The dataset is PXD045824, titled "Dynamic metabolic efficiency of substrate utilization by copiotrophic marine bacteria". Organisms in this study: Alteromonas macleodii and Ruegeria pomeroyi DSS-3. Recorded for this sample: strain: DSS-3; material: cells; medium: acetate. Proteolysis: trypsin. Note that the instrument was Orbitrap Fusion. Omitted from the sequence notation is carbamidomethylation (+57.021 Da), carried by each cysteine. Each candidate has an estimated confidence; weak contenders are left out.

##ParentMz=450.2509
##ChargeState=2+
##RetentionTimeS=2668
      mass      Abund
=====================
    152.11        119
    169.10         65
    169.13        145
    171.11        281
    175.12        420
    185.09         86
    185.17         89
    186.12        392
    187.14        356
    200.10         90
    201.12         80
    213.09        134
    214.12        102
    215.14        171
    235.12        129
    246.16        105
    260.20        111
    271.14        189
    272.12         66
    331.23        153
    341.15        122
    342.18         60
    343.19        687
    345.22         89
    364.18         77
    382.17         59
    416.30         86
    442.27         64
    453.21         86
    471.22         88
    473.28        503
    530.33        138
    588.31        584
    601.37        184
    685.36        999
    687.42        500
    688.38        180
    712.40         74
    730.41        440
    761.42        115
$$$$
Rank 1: LTPDQVAR
Estimated probability: 0.99
Lower-ranked matches: nothing close
Chemical formula: C38H66N12O13 | Theoretical neutral mass: 898.4872 Da | Precursor error: +0.0 ppm | Share of listed intensity explained: 51% | Source protein: Glycerol-3-phosphate dehydrogenase (glpD, Q5LVH0) | Neutral mass: 898.487 Da | Order not fixed by the main ion series: L1-T2
Ions assigned:
y1	175.12
int(PD-CO)	185.09
a2	187.14
int(PD)	213.09
b2	215.14
y2	246.16
int(PDQ)	341.15
y6(2+)	343.19
y3	345.22
y4	473.28
y5	588.31
y6	685.36
Apparently also in the isolation window: AVEAAQALK, charge 2, m/z 450.76; its peaks: b2 171.11, y2 260.20, y3 331.23, y5 530.33, y6 601.37, y7 730.41